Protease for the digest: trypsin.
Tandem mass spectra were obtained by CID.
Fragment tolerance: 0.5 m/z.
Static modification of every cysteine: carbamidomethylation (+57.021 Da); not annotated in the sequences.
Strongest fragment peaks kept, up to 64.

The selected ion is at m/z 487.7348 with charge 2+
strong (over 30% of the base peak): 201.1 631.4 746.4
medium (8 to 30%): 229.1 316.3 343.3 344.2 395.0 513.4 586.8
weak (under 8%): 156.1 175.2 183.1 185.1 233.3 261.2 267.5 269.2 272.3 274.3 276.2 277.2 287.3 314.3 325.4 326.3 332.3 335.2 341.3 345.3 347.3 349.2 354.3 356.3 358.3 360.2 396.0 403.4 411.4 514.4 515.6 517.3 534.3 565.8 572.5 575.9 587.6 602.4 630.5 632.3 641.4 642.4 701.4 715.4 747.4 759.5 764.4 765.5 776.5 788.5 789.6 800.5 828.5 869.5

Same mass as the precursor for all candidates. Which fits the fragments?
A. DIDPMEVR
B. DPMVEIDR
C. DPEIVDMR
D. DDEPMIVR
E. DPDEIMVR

A - DIDPMEVR. Matched b and y fragment ions: 13 for A, 7 for B, 2 for C, 5 for D and 4 for E.

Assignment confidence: 99%
Assigned peaks:
175.2 → y1
201.1 → a2
229.1 → b2
274.3 → y2
316.3 → a3 or y5++
326.3 → b3-H2O
344.2 → b3
403.4 → y3
534.3 → y4
631.4 → y5
632.3 → y5 13C
701.4 → b6
746.4 → y6
747.4 → y6 13C